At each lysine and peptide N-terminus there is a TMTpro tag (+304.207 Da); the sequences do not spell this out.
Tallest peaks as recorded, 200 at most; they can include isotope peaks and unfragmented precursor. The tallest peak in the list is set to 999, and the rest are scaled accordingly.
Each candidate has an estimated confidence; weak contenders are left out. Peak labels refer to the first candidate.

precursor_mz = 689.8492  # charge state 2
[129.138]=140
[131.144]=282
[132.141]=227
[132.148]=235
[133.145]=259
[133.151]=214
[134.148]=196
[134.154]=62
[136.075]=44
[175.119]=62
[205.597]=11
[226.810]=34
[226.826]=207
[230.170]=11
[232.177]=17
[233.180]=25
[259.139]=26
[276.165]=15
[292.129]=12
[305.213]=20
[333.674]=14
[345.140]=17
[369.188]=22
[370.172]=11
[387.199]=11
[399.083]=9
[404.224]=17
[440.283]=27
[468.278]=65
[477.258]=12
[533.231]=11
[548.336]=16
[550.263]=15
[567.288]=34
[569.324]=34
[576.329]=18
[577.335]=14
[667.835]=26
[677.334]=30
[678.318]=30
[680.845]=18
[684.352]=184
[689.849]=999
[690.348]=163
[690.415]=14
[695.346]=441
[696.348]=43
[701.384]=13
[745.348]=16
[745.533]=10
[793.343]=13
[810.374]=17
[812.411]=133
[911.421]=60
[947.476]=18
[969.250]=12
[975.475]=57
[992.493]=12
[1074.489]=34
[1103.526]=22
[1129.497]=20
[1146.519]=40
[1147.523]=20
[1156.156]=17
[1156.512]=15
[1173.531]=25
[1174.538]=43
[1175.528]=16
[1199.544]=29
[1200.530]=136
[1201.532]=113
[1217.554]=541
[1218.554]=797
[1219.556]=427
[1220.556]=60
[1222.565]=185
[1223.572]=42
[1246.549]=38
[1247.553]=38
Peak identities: 175.12 is y1, 276.17 is y2, 404.22 is y3, 567.29 is y4, 695.35 is y5, 810.37 is y6, 911.42 is y7, 468.28 is b1, 569.32 is b2, 684.35 is b3, 812.41 is b4, 975.48 is b5, 1103.53 is b6, 259.14 is y2-NH3, 387.20 is y3-NH3, 550.26 is y4-NH3, 677.33 is y5-H2O, 678.32 is y5-NH3, 793.34 is y6-NH3, 440.28 is a1, 947.48 is a5, 680.85 is precursor-H2O²⁺, 689.85 is precursor²⁺, 345.14 is int(TDQ), 136.08 is imm(Y), 305.21 is intact tag, 129.14 is reporter, 131.14 is reporter, 132.14 is reporter, 132.15 is reporter, 133.15 is reporter, 133.15 is reporter, 134.15 is reporter, 134.15 is reporter, 690.35 is precursor²⁺ iso1, 696.35 is y5 iso1
Best hit: YTDQYQTR
Conf.: 99%
Alternatives: none
Modifications: only the fixed ones
Molecular formula: C54[13C]7H92N14[15N]2O20
Theoretical neutral mass: 1377.6849 Da
Mass error: -0.8 ppm
Bond coverage: 7 of 7
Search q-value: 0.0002
Residues the ladder does not order: none

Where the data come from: The protease here was trypsin. Instrument for these spectra: Orbitrap Fusion Lumos.